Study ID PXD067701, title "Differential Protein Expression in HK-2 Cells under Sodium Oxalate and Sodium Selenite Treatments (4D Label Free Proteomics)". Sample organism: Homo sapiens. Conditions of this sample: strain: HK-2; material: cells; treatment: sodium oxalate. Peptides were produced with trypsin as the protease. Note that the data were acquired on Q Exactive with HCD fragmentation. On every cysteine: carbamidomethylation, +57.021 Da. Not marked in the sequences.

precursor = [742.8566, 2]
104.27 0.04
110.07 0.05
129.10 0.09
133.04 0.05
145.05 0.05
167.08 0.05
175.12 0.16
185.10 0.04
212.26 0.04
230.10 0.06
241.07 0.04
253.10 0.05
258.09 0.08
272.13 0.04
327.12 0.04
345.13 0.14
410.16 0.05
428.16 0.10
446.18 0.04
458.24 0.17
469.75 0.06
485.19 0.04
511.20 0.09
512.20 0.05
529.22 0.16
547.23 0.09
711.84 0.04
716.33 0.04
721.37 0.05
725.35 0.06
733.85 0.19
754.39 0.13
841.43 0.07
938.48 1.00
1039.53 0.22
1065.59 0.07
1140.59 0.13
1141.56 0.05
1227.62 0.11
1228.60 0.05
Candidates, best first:
1) CPSTTPSPAQPADR - 99%
Modified residues: only the fixed ones
Monoisotopic mass: 1483.6725 Da
Mass error: +17.6 ppm
Intensity explained: 76%
Protein: Tyrosine-protein kinase receptor UFO (AXL, P30530)
Protein's organism: Homo sapiens
Assignments: 133.04 is a1 | 167.08 is int(PS-H2O) | 175.12 is y1 | 185.10 is int(PS) | 230.10 is a2 | 258.09 is b2 | 327.12 is b3-H2O | 345.13 is b3 | 428.16 is b4-H2O | 446.18 is b4 | 458.24 is y4 | 469.75 is y9²⁺ | 529.22 is b5-H2O | 547.23 is b5 | 733.85 is parent-H2O²⁺ | 754.39 is y7 | 841.43 is y8 | 938.48 is y9 | 1039.53 is y10 | 1140.59 is y11 | 1227.62 is y12